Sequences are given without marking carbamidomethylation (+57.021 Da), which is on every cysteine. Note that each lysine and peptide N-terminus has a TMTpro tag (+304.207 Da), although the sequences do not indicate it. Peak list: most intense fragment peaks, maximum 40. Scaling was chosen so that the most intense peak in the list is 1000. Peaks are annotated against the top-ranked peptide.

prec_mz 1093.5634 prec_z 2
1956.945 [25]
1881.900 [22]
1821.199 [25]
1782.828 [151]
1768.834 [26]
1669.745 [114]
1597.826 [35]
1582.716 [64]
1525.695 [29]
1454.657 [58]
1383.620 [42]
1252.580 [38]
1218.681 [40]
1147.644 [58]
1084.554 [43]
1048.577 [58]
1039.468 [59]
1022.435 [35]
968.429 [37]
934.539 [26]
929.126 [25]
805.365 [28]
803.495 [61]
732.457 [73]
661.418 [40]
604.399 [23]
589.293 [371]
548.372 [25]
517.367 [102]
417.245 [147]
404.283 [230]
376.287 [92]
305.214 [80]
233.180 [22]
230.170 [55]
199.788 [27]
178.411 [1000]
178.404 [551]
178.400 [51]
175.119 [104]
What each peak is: 175.119 is y1 +R | 417.245 is y3 +LE | 589.293 is y5 +GD | 805.365 is y7 +TD | 968.429 is y8 +Y | 1039.468 is y9 +A | 1252.580 is y11 +NV | 1383.620 is y12 +M | 1454.657 is y13 +A | 1525.695 is y14 +A | 1582.716 is y15 +G | 1669.745 is y16 +S | 1782.828 is y17 +L | 404.283 is b1 +V | 517.367 is b2 +L | 604.399 is b3 +S | 661.418 is b4 +G | 732.457 is b5 +A | 803.495 is b6 +A | 934.539 is b7 +M | 1048.577 is b8 +N | 1147.644 is b9 +V | 1218.681 is b10 +A | 1597.826 is b13 +YTD | 1022.435 is y9-NH3 | 376.287 is a1 | 1084.554 is precursor-H2O^2 | 305.214 is intact tag
Top hit: VLSGAAMNVAYTDGDLER [near certain]
Mods: only the fixed ones
Monoisotopic mass: 2185.1010 Da
Intensity explained: 55%
Cleavages seen: 14 of 17
Species: Homo sapiens
Specificity: one end was not made by the enzyme

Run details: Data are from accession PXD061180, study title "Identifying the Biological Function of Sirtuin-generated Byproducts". The biological source of the sample is Homo sapiens. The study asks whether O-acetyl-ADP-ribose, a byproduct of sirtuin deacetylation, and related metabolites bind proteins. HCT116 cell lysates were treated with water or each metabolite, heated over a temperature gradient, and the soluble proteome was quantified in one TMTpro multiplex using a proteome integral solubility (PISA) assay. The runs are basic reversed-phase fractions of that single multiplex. Digest: trypsin. The instrument was Orbitrap Fusion Lumos, and the fragmentation method was HCD.